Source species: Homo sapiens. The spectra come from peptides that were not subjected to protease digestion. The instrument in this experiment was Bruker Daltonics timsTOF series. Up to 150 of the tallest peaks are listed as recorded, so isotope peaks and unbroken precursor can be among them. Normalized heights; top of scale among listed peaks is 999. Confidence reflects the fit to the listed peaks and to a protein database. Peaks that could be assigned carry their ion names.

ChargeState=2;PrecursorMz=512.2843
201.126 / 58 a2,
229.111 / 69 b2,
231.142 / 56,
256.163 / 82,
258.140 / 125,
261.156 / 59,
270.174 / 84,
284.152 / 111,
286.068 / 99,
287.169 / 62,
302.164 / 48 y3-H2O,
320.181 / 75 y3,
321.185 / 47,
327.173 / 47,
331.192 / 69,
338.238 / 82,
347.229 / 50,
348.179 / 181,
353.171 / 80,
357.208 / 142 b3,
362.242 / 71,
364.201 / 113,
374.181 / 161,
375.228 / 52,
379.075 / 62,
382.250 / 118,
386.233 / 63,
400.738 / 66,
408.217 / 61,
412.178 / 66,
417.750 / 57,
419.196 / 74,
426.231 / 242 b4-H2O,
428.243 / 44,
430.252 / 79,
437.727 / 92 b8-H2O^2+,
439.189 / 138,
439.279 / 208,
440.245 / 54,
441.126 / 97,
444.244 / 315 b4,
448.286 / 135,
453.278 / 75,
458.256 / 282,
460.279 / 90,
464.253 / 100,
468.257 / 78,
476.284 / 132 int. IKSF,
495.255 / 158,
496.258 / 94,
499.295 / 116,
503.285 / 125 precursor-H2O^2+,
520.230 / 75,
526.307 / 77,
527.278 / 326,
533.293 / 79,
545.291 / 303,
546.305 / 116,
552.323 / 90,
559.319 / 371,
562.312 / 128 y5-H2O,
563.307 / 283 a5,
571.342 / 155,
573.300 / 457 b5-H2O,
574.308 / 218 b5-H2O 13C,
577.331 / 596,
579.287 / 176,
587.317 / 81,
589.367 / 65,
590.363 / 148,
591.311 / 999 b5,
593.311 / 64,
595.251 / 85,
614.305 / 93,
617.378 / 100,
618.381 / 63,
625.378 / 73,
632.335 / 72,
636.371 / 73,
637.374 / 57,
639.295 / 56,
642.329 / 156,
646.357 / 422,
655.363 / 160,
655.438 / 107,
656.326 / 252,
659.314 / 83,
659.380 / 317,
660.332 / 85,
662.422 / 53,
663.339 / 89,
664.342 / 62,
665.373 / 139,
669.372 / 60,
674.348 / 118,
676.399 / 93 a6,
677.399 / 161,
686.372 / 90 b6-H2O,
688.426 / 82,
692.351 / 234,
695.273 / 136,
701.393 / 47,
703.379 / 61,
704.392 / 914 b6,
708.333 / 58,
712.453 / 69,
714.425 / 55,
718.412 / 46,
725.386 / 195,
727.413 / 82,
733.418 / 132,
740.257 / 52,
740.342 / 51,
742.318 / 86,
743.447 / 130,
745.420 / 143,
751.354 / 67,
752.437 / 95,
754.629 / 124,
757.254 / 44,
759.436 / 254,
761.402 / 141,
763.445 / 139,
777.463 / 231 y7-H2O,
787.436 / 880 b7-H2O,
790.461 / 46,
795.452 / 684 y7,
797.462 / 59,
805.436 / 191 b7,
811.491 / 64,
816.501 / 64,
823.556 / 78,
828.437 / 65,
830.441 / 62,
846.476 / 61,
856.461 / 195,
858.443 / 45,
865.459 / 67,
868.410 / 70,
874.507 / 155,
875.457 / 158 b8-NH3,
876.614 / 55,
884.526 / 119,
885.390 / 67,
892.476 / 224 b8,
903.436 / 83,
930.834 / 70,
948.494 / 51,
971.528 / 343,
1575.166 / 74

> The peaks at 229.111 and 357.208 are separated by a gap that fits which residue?
The peaks are 128.097 apart, matching lysine (K) with residue mass 128.095.

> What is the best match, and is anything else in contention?
DIKSFITSI (confidence 99%)

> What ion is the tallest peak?
It is b5 at m/z 591.311: the first 5 residues (DIKSF), charge 1+.

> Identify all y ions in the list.
y3 and y7.